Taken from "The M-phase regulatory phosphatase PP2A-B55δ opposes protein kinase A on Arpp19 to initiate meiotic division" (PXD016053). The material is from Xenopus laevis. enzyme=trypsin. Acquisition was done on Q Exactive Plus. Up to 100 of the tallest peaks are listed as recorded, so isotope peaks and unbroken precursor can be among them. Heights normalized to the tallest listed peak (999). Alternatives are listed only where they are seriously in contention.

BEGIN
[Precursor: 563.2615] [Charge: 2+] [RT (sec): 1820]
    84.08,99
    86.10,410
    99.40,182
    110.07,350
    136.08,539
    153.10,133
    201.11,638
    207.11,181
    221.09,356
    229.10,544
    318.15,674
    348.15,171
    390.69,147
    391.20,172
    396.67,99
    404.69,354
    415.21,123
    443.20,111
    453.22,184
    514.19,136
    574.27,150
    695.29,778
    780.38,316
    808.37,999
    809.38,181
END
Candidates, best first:
* YAAHHDLPMA (prob. 90%)
PTMs: none
Formula: C50H72N14O14S
Matched intensity: 86%
Bonds covered: 4 of 9
Measured neutral mass: 1124.508 Da
Residues whose order the peaks leave open: Y1-H4, H5-D6, M9-A10
Peak annotations:
- 86.10: immonium L/I
- 110.07: immonium H
- 136.08: immonium Y
- 201.11: internal PM-CO
- 207.11: a(2)
- 221.09: y(2)
- 229.10: internal PM
- 318.15: y(3)
- 348.15: b(6) 2+
- 404.69: b(7) 2+
- 415.21: a(4)
- 443.20: b(4)
- 453.22: b(8) 2+
- 695.29: b(6)
- 780.38: a(7)
- 808.37: b(7)
- 809.38: b(7) 13C